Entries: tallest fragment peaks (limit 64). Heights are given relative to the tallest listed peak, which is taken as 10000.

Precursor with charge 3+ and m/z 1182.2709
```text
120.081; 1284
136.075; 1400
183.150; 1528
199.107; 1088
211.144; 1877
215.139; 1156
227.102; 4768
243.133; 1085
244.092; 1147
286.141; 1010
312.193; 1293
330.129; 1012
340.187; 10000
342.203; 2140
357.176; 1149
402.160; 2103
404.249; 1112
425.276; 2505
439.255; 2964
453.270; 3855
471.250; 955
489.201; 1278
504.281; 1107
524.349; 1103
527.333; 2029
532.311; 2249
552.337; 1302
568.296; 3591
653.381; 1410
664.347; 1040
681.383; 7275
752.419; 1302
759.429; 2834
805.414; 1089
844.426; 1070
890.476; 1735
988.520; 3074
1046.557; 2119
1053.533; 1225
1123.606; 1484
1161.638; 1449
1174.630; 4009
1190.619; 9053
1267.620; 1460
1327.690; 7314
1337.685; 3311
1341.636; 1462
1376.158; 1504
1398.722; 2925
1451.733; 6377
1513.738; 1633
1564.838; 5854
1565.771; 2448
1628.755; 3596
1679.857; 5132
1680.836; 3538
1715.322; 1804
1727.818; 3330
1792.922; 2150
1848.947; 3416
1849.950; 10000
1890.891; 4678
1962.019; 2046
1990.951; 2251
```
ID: LPEIVEIAEEFGLLTYVDDAHGSGVMGK(+42.01)GAGTVK
Estimated probability: 90%
Next best: none found
PTMs: acetylation on K28
Intensity explained: 56%
Backbone bonds with an ion: 20 of 33
Protein match: Putative pyridoxal phosphate-dependent acyltransferase (SAV0550, P60121)
Taxon: Staphylococcus aureus
Peak annotations:
120.081	Imm-F
136.075	Imm-Y
183.150	a(2)
199.107	internal PE-CO
211.144	b(2)
215.139	internal LT
227.102	internal PE
243.133	internal EI
312.193	a(3)
330.129	internal AEE
340.187	b(3)
342.203	internal EIV
404.249	y(4)
425.276	a(4)
439.255	internal PEIV
453.270	b(4)
532.311	y(6)
552.337	b(5)
568.296	internal PEIVE
664.347	y(14)++
681.383	b(6)
759.429	y(8)
890.476	y(9)
1046.557	y(11)
1123.606	b(10)
1190.619	y(13)
1267.620	y(25)-NH3++
1327.690	b(12)
1376.158	y(27)++
1398.722	y(15)
1513.738	y(16)
1628.755	y(17)
1727.818	y(18)
1890.891	y(19)

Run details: Biological source: Staphylococcus aureus. Proteolytic enzyme: trypsin. The peptides were measured on Orbitrap Fusion Lumos.